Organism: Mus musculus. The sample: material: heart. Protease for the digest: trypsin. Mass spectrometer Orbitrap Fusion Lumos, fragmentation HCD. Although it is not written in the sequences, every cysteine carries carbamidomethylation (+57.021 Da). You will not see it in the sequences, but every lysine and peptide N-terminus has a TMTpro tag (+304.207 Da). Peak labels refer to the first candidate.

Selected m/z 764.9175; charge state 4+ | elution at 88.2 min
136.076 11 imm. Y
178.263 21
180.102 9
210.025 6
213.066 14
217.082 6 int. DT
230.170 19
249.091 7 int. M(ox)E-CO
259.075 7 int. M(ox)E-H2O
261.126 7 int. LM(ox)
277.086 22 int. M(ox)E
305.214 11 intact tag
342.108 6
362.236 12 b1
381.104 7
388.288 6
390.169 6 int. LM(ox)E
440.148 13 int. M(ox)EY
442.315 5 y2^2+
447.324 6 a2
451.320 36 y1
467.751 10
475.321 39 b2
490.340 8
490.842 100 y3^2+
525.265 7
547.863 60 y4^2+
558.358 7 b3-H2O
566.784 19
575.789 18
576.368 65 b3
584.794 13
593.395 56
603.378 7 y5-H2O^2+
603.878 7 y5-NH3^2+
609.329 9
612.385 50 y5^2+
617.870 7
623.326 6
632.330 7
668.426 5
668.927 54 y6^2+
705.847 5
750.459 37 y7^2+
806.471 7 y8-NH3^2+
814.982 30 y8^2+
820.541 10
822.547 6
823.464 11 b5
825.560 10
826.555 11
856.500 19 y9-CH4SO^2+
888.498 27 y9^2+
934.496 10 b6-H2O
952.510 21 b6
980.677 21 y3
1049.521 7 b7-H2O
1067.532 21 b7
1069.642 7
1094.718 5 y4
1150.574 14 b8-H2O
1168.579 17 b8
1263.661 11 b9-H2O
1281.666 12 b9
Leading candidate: GITW(kyn)GEDTLM(ox)EYLENPKK [0.90]
Monoisotopic mass: 3055.6358 Da
Precursor error: +1.7 ppm
Explained intensity: 73%
Cleavages seen: 16 of 17
Source protein: Cytochrome c, somatic (Cycs, P62897)
Protein positions: 57-74
Order not shown by the fragments: W4-G5